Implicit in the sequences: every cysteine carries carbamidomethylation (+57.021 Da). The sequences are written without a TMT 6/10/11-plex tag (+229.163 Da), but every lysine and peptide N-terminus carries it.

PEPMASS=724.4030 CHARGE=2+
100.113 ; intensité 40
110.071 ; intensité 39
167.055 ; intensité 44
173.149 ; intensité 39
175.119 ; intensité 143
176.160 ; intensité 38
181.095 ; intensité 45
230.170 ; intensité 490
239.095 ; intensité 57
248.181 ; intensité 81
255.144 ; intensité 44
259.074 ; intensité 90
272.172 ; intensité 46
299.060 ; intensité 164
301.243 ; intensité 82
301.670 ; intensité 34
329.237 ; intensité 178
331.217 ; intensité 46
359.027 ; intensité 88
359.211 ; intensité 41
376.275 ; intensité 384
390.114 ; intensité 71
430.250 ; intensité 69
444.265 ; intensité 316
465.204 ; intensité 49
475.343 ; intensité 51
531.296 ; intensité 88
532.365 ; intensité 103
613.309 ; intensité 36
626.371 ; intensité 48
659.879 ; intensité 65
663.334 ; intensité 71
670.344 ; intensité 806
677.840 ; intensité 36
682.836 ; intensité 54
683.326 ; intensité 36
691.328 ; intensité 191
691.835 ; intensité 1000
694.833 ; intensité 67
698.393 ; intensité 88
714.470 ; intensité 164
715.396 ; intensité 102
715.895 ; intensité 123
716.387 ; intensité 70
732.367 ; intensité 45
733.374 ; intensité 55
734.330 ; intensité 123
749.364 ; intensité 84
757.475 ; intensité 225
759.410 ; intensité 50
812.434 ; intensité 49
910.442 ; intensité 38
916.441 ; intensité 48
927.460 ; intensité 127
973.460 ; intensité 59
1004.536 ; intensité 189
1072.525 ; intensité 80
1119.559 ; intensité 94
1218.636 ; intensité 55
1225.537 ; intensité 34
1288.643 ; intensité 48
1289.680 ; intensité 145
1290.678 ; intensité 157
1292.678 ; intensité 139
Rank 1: VDSCPQGVK
Assignment confidence: 99%
Could also be: none
Modified residues: only the fixed ones | Calculated mass: 1446.7906 Da | Cleavages seen: 7 of 8 | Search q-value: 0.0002 | Precursor neutral mass: 1446.791 Da
Fragment assignments:
100.113 ; intensité 40 = unknown
110.071 ; intensité 39 = unknown
167.055 ; intensité 44 = unknown
173.149 ; intensité 39 = unknown
175.119 ; intensité 143 = unknown
176.160 ; intensité 38 = unknown
181.095 ; intensité 45 = unknown
230.170 ; intensité 490 = tag ion
239.095 ; intensité 57 = unknown
248.181 ; intensité 81 = unknown
255.144 ; intensité 44 = unknown
259.074 ; intensité 90 = unknown
272.172 ; intensité 46 = unknown
299.060 ; intensité 164 = unknown
301.243 ; intensité 82 = a1+
301.670 ; intensité 34 = unknown
329.237 ; intensité 178 = b1+
331.217 ; intensité 46 = unknown
359.027 ; intensité 88 = unknown
359.211 ; intensité 41 = unknown
376.275 ; intensité 384 = y1+
390.114 ; intensité 71 = unknown
430.250 ; intensité 69 = unknown
444.265 ; intensité 316 = b2+
465.204 ; intensité 49 = unknown
475.343 ; intensité 51 = y2+
531.296 ; intensité 88 = b3+
532.365 ; intensité 103 = y3+
613.309 ; intensité 36 = unknown
626.371 ; intensité 48 = unknown
659.879 ; intensité 65 = unknown
663.334 ; intensité 71 = a4+
670.344 ; intensité 806 = unknown
677.840 ; intensité 36 = unknown
682.836 ; intensité 54 = unknown
683.326 ; intensité 36 = unknown
691.328 ; intensité 191 = b4+
691.835 ; intensité 1000 = unknown
694.833 ; intensité 67 = unknown
698.393 ; intensité 88 = unknown
714.470 ; intensité 164 = unknown
715.396 ; intensité 102 = parent-H2O++
715.895 ; intensité 123 = parent-NH3++
716.387 ; intensité 70 = unknown
732.367 ; intensité 45 = unknown
733.374 ; intensité 55 = unknown
734.330 ; intensité 123 = unknown
749.364 ; intensité 84 = unknown
757.475 ; intensité 225 = y5+
759.410 ; intensité 50 = unknown
812.434 ; intensité 49 = unknown
910.442 ; intensité 38 = unknown
916.441 ; intensité 48 = b6+
927.460 ; intensité 127 = unknown
973.460 ; intensité 59 = b7+
1004.536 ; intensité 189 = y7+
1072.525 ; intensité 80 = b8+
1119.559 ; intensité 94 = y8+
1218.636 ; intensité 55 = unknown
1225.537 ; intensité 34 = unknown
1288.643 ; intensité 48 = unknown
1289.680 ; intensité 145 = unknown
1290.678 ; intensité 157 = unknown
1292.678 ; intensité 139 = unknown

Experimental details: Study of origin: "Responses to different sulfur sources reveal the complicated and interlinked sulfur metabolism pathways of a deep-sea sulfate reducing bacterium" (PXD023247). Biological source: Oceanidesulfovibrio marinus. Sample conditions: run type: fraction series; strain: CS1; material: cells. Digestion enzyme: trypsin. Precursors were fragmented using HCD; instrument: Q Exactive Plus.